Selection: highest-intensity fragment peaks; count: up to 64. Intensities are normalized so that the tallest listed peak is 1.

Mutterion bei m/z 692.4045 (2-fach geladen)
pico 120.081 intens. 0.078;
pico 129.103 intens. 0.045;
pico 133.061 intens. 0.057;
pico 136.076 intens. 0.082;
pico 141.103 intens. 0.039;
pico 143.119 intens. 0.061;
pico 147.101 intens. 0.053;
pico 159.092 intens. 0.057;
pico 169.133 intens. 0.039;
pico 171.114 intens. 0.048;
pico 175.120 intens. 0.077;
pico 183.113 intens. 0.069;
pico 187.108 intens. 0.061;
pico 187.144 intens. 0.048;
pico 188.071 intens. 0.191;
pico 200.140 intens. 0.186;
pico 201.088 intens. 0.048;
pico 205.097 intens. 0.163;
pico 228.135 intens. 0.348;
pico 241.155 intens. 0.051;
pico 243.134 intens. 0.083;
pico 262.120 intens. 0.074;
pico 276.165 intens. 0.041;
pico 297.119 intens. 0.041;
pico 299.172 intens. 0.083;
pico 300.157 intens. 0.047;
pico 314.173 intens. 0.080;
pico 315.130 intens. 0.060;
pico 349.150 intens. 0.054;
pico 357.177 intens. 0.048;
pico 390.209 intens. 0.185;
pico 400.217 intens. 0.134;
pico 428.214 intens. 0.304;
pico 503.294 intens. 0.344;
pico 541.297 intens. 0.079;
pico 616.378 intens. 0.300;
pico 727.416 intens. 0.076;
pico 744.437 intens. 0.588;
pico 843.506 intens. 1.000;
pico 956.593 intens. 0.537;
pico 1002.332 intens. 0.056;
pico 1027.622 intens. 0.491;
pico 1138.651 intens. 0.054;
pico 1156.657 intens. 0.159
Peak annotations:
ion	m/z
int GI-CO	143.119
int GI	171.114
y1	175.120
a3	200.140
int EA	201.088
b3	228.135
int IE	243.134
y2	276.165
int GIE	300.157
int IEA	314.173
b4	357.177
y3	390.209
a5	400.217
b5	428.214
y4	503.294
b6	541.297
y5	616.378
y6-NH3	727.416
y6	744.437
y7	843.506
y8	956.593
y9	1027.622
y10-H2O	1138.651
y10	1156.657
Suggested sequence: GGIEAIVQLINTR, probability 99%
Modified residues: none; Chemical formula: C60H106N18O19; Precursor error: +4.5 ppm; Intensity explained: 79%; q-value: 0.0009; Taxon: Homo sapiens; Specificity: one end was not made by the enzyme; Residues the ladder does not order: G1-I3

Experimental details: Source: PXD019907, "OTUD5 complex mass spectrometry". Sample organism: Homo sapiens. Sample conditions: strain: Hep3B; material: nuclear extract; genotype: stable Flag-OTUD5 overexpression; treatment: bait: Flag-OTUD5; medium: DMEM with 10% FBS; extract: anti-Flag M2 immunoprecipitation. The protease used was trypsin. Measured on Q Exactive HF (HCD).